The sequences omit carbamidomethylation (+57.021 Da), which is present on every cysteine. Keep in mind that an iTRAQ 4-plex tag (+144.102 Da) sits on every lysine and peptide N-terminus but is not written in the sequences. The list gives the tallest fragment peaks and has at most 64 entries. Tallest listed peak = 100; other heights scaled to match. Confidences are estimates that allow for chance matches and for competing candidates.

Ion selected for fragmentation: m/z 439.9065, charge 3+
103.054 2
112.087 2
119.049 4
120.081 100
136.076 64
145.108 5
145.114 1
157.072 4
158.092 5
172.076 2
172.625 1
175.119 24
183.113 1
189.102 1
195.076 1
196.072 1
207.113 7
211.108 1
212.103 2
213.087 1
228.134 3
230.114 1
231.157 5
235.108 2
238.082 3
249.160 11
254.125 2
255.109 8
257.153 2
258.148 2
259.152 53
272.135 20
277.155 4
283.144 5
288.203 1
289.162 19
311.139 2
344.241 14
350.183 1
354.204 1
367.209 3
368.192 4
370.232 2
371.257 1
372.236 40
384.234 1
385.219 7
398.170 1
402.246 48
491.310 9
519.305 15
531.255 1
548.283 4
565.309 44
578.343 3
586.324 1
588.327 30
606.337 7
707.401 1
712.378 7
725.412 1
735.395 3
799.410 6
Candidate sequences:
1) NIFSFYLNR: 99%
Monoisotopic mass: 1316.6999 Da
Error: -1.7 ppm
Matched intensity: 91%
Precursor neutral mass: 1316.698 Da
Stretches of unproven order: none
What each peak is: 175.119 y1 | 289.162 y2 | 402.246 y3 | 565.309 y4 | 712.378 y5 | 799.410 y6 | 259.152 b1 | 372.236 b2 | 519.305 b3 | 606.337 b4 | 158.092 y1-17 | 272.135 y2-17 | 384.234 y3-18 | 385.219 y3-17 | 548.283 y4-17 | 588.327 b4-18 | 735.395 b5-18 | 231.157 a1 | 344.241 a2 | 491.310 a3 | 578.343 a4 | 207.113 int. FS-28 | 228.134 int. LN | 235.108 int. FS | 249.160 int. YL-28 | 277.155 int. YL | 283.144 int. FY-28 | 311.139 int. FY | 398.170 int. SFY | 112.087 immonium R-17 | 120.081 immonium F | 136.076 immonium Y | 145.108 tag ion

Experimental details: Species of origin: Mus musculus. Recorded for this sample: material: sperm; itraq mix: Cmtm4 knockout and wild type. The digesting enzyme was trypsin. The data come from Q Exactive.